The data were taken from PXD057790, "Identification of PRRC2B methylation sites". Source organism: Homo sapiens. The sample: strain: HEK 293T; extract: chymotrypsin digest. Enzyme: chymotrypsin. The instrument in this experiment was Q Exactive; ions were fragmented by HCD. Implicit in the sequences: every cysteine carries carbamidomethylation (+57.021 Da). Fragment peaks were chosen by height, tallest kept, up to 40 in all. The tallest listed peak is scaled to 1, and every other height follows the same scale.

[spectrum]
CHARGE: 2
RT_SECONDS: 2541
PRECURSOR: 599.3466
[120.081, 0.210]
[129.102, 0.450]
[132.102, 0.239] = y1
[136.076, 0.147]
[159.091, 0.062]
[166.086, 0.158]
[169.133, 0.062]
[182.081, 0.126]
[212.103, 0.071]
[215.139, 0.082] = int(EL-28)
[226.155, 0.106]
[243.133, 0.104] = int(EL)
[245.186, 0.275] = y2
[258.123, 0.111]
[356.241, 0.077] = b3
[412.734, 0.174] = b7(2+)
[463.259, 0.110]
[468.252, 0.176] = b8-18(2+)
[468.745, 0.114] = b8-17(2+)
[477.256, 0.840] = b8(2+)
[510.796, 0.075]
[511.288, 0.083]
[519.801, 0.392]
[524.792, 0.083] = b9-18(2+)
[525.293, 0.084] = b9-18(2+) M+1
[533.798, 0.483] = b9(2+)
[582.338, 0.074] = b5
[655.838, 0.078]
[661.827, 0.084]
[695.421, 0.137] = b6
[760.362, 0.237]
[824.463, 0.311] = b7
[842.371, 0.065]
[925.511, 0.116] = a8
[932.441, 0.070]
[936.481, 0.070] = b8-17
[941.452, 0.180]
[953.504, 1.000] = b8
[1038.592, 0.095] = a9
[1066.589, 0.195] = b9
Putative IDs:
1. KARPELEELL: confident
Mods: none
Matched intensity: 62%
Cleavages seen: 6 of 9
From protein: Large ribosomal subunit protein mL48 (MRPL48, Q96GC5)
Species: Homo sapiens
Precursor neutral mass: 1196.679 Da
Order not fixed by the main ion series: K1-R3, P4-E5